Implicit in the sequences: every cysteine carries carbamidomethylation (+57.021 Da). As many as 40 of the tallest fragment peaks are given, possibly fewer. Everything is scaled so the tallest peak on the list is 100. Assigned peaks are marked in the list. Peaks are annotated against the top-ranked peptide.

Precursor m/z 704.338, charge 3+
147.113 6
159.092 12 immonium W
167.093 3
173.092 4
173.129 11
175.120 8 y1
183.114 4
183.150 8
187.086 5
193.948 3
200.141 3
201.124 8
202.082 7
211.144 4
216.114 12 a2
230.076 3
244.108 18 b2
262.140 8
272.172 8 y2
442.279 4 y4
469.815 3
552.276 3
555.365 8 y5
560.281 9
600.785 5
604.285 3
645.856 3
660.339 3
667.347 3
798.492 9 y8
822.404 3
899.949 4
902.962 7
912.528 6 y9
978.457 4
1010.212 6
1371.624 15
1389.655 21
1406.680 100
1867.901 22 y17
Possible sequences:
* GWADDEM[+15.9949]HQLNSGVIGLPR	probable
Modifications: oxidation on M7 | Elemental formula: C90H139N27O30S | Backbone bonds with an ion: 7 of 18

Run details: Organism(s): Pseudomonas aeruginosa BWHPSA046. Experimental condition: strain: PAO1; material: total cell lysate; extract: streptavidin enrichment of desthiobiotin-clicked proteins. Digested with trypsin. Data were collected on Q Exactive Plus. The peak lists were processed by MaxQuant, which moves fragments of known charge to their 1+ m/z.